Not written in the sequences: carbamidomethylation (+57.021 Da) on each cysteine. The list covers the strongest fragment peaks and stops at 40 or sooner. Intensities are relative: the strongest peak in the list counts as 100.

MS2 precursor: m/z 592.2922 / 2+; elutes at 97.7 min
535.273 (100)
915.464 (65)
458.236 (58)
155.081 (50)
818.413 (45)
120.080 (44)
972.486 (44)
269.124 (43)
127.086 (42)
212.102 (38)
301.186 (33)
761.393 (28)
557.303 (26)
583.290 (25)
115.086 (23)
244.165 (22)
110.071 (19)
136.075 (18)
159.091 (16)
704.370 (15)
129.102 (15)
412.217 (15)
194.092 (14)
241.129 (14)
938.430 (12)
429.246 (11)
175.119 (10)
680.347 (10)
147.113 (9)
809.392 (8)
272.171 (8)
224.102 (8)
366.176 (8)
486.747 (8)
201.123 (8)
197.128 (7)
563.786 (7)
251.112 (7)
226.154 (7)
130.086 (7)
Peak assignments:
* 147.113 = y1 +K
* 244.165 = y2 +P
* 301.186 = y3 +G
* 429.246 = y4 +Q
* 557.303 = y6 +GA
* 704.370 = y7 +F
* 761.393 = y8 +G
* 818.413 = y9 +G
* 915.464 = y10 +P
* 458.236 = y10^2
* 972.486 = y11 +G
* 486.747 = y11^2
* 535.273 = y12^2 +P
* 563.786 = y13^2 +G
* 212.102 = b3 +GGP
* 269.124 = b4 +G
* 366.176 = b5 +P
* 129.102 = y1-H2O
* 130.086 = y1-NH3
* 226.154 = y2-H2O
* 412.217 = y4-NH3
* 194.092 = b3-H2O
* 251.112 = b4-H2O
* 241.129 = a4
* 583.290 = precursor-H2O^2
* 127.086 = int GP-CO
* 155.081 = int GP
* 120.080 = imm(F)
Best candidate: GGPGPGGFGAQGPK (confidence 99%)
Mods: none
Formula: C52H78N16O16
Calculated mass: 1182.5782 Da
Precursor mass error: -7.0 ppm
Cleavages seen: 12 of 13
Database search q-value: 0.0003
From protein: Heat shock 70 kDa protein 1A (HSPA1A, P0DMV8)
Measured neutral mass: 1182.570 Da
Cleavage: one end was not made by the enzyme

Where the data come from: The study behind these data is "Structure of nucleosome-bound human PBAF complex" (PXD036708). The sample was prepared from Homo sapiens. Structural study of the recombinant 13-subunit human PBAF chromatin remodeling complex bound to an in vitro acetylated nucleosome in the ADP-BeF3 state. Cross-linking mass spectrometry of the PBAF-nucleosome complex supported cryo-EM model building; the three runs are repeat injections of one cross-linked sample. Experimental condition: strain: Expi293F; material: purified recombinant PBAF complex bound to acetylated nucleosome; treatment: DSS cross-linking with ADP-BeF3. Digestion of the proteins employed trypsin. Spectra from Q Exactive, fragmentation method HCD.